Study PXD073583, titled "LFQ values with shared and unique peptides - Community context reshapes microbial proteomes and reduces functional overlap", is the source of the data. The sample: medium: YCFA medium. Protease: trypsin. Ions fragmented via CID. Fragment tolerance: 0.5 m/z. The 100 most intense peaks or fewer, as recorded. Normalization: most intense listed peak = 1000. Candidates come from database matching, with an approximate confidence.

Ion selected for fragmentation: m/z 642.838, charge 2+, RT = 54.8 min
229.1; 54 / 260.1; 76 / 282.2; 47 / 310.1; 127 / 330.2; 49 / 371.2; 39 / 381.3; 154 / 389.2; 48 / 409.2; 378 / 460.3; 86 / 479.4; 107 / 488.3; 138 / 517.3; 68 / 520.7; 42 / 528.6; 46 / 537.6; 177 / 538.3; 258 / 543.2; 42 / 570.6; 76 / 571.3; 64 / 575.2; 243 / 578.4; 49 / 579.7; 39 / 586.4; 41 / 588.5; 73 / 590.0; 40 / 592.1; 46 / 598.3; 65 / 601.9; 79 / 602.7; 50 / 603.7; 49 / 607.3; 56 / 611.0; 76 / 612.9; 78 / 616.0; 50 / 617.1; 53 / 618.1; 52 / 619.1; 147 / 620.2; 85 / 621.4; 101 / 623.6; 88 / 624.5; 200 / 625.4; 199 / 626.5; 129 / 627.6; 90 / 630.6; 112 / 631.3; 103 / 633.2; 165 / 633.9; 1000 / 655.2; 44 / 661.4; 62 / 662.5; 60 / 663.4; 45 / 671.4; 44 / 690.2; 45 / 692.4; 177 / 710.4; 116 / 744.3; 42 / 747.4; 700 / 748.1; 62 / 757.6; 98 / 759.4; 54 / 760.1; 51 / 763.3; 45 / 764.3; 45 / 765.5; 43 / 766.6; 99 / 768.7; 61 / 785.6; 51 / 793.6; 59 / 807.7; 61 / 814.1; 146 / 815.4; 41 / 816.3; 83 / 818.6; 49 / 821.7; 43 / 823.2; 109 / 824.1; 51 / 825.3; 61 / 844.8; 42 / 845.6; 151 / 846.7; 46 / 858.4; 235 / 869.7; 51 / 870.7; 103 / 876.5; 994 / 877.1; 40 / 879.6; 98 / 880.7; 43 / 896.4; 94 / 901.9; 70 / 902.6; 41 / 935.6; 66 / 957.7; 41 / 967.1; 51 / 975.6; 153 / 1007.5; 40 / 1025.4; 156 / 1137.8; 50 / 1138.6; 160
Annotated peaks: 260.1 y2, 282.2 a3, 310.1 b3, 371.2 y3-18, 381.3 a4, 389.2 y3, 409.2 b4, 460.3 y4, 479.4 y9-18^2, 488.3 y9^2, 538.3 b5, 575.2 y5, 621.4 b6-18, 633.9 precursor-18^2, 692.4 b7-18, 710.4 b7, 747.4 y7, 876.5 y8, 896.4 b9, 975.6 y9, 1007.5 b10-18, 1025.4 b10, 1138.6 b11
Proposed sequence: [-17.0265]-QVVVETADAEIK
Confidence: very strong, 99%
Modifications: cyclisation to pyroglutamate on the N-terminus | Calculated monoisotopic mass: 1283.6609 Da | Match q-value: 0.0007 | Protein match: Pyruvate, phosphate dikinase (SAMN02745229_00955, A0A1M5W8Z3) | Organism: Butyrivibrio fibrisolvens | Measured neutral mass: 1283.661 Da | Order not fixed by the main ion series: Q1-V3, T6-A7